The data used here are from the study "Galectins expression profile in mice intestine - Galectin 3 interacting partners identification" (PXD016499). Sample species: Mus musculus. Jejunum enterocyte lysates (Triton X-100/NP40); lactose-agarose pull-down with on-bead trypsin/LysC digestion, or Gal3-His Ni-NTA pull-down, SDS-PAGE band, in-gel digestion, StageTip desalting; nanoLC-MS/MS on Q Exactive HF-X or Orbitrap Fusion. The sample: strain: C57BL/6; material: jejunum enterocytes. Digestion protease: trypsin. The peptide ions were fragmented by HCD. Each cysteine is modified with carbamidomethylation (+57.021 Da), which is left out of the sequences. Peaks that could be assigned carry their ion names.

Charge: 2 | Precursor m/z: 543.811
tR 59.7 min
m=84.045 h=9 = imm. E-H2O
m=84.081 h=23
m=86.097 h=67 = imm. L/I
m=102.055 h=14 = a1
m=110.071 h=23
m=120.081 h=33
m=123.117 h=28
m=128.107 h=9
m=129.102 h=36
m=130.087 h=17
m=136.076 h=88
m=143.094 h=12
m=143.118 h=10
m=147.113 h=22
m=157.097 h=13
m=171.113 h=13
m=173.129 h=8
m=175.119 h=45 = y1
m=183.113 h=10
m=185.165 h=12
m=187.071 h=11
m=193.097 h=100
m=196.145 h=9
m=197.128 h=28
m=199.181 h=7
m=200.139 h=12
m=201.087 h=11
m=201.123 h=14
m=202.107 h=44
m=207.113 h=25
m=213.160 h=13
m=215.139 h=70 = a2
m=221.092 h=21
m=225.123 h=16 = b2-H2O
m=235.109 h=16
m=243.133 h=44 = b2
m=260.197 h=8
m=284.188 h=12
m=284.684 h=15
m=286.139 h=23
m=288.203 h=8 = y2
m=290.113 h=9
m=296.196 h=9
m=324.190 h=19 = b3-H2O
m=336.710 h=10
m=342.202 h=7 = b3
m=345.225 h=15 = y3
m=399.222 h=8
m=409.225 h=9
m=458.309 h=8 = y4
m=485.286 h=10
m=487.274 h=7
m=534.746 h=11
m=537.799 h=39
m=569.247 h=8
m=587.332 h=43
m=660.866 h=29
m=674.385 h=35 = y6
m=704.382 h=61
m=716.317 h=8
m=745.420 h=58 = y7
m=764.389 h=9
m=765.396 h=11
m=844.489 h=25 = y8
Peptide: ELVAESLGIR
Probability correct: 0.99
Not ruled out: none close
Bonds covered: 7 of 9
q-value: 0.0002
Stretches of unproven order: E1-L2, E5-S6